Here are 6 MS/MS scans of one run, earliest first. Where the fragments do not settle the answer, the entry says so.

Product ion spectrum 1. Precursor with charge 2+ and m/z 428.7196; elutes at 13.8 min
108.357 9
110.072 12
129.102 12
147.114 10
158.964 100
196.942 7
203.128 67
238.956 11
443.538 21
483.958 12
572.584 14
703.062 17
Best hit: unknown

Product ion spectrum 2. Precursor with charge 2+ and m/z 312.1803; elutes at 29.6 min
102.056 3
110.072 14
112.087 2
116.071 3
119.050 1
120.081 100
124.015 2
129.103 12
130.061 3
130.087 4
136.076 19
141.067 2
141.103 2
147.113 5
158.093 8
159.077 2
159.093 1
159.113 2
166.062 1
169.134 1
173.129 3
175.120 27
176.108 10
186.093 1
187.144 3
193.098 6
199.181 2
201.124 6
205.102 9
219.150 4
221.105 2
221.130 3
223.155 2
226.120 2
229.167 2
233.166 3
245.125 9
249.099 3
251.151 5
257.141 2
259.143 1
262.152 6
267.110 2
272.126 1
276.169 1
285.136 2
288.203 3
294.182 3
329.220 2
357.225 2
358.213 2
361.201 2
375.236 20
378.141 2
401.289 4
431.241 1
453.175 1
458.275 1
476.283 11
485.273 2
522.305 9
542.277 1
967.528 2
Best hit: unassigned

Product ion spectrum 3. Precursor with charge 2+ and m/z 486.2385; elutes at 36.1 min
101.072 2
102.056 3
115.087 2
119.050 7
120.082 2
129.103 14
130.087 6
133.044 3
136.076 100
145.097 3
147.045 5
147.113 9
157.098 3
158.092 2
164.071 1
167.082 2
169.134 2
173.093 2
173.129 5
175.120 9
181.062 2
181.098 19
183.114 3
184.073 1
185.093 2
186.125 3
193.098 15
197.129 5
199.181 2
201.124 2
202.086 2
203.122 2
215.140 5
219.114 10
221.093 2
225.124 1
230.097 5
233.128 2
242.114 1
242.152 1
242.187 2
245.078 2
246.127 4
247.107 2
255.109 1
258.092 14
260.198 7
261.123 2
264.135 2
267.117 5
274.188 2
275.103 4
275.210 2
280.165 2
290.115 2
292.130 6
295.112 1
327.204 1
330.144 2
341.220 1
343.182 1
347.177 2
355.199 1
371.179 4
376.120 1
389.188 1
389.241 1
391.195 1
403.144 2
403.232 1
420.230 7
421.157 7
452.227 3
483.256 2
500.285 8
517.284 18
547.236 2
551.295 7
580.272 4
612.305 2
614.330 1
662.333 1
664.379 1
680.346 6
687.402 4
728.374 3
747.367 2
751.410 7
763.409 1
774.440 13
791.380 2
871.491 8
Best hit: YQYPC(+57.02)IK [90%]
Mods: carbamidomethylation on C5 | Share of listed intensity explained: 43% | Order not shown by the fragments: Y1-Q2
Explained peaks: Q immonium (101.072); y1-18 (129.103); y1-17 (130.087); C(cam) immonium (133.044); Y immonium (136.076); y1 (147.113); y2-18 (242.187); y2 (260.198); a2 (264.135); b2-17 (275.103); b2 (292.130); internal PC(+57.02)I (371.179); y3 (420.230); internal YPC(+57.02) (421.157); y4 (517.284); y5 (680.346); y6-17 (791.380)

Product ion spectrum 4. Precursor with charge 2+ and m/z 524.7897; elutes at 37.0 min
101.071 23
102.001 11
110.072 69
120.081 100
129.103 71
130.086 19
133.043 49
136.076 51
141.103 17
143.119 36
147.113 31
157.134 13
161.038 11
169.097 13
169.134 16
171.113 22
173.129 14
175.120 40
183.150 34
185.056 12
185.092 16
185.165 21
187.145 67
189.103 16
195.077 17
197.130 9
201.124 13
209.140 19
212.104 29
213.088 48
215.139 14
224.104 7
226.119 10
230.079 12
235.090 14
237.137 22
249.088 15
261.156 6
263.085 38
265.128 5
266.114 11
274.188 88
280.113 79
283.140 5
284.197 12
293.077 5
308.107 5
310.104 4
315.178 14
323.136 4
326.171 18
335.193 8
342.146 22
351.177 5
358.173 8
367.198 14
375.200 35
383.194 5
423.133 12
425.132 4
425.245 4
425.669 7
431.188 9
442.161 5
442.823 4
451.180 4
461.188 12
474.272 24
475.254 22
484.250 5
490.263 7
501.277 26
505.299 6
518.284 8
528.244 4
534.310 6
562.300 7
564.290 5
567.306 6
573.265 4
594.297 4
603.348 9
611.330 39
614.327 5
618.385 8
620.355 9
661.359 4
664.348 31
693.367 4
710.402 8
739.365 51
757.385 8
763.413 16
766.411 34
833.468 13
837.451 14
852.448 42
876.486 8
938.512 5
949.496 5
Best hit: VPLGDTVGYK [90%]
Mods: none | Share of listed intensity explained: 17% | Order not shown by the fragments: G4-V7, G8-Y9
Explained peaks: y1-18 (129.103); y1-17 (130.086); Y immonium (136.076); y1 (147.113); a2 (169.134); b2 (197.130); y3 (367.198); y9(2+) (475.254); y7 (739.365); y8 (852.448); y9 (949.496)
Another precursor seems to contribute: C(+57.02)FDNPDIVHVNNK [z=3] - y2 (261.156); b2 (308.107); y3 (375.200); b3 (423.133); y4 (474.272); y5 (611.330); y8 (938.512)

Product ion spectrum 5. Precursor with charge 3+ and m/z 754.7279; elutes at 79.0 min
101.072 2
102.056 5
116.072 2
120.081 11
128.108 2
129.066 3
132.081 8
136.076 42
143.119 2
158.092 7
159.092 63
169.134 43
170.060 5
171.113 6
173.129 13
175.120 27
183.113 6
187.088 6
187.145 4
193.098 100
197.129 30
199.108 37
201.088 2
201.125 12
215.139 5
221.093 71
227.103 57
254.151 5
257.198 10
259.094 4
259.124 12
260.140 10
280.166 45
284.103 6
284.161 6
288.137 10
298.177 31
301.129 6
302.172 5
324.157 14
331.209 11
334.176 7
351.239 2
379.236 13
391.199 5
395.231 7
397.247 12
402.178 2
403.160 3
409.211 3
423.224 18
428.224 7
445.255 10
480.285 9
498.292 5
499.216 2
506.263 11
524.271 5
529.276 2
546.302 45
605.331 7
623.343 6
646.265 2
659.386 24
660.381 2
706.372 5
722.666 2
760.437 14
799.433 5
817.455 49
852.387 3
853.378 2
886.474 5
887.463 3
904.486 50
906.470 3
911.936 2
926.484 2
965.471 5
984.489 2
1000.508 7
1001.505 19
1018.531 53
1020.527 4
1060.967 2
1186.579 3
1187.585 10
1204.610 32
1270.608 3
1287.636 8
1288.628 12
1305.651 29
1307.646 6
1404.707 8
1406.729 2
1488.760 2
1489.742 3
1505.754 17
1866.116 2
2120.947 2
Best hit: unidentified
Seems to contain ions of: GYLPEPVTVTWNSGTLTNGVR [z=3] - y1 (175.120); b2 (221.093); y3 (331.209); b3 (334.176); y5 (546.302); y6 (659.386); y8 (817.455); y9 (904.486); y10 (1018.531); y11 (1204.610); y12 (1305.651)

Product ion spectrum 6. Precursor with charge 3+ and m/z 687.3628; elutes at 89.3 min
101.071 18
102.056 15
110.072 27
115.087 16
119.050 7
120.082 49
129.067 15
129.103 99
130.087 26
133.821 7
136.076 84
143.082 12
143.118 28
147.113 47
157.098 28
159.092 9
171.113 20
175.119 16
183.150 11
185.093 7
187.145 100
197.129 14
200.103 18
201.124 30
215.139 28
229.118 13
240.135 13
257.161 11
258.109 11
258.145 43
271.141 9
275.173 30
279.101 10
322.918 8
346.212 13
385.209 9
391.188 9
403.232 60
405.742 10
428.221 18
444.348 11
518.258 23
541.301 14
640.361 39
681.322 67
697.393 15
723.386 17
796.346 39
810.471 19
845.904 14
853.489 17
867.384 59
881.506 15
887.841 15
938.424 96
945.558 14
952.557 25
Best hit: no reliable match

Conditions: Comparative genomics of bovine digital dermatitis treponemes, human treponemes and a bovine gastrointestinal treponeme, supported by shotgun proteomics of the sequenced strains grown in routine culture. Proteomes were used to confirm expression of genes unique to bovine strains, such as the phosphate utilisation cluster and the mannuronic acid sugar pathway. Experimental condition: organism: Treponema sp. T19; material: cell pellet. Proteins were cut into peptides with trypsin. Spectra were acquired on Q Exactive.